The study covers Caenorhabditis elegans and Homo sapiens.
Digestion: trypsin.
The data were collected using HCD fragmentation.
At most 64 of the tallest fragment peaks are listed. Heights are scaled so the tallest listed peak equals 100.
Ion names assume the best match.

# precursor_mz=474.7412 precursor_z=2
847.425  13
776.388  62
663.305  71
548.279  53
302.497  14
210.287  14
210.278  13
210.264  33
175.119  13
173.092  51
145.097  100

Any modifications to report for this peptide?
Nope.

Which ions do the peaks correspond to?
y1+ 175.119
y5+ 548.279
y6+ 663.305
y7+ 776.388
y8+ 847.425
b2+ 173.092
a2+ 145.097

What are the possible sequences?
TALDSQSAR
Estimated probability: 99%